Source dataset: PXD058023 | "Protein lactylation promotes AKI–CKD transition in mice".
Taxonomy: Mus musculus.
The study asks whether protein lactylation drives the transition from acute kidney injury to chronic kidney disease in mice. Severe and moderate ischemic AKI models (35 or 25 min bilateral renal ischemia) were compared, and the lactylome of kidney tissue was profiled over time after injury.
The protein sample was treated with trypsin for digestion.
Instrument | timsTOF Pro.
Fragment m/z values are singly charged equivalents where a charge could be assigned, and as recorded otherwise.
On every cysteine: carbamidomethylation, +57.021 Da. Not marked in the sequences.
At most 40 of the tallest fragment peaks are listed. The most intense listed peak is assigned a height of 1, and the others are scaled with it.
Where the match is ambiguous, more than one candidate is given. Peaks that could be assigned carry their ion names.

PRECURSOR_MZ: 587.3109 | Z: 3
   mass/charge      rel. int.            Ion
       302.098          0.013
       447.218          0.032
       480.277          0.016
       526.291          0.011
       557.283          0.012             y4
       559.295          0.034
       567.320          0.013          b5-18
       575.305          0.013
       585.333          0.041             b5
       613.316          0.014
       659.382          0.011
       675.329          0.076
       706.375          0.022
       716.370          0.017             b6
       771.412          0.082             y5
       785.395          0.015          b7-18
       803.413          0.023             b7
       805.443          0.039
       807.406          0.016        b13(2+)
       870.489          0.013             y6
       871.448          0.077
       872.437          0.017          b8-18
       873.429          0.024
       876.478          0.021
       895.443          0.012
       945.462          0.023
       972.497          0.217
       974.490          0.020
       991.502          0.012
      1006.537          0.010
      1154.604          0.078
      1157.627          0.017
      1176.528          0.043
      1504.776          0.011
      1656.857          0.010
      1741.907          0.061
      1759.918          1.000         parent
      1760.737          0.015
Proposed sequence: RIEVSMSSVK[hydroxyisobutyryl]CLHK [0.75]; or other [0.25]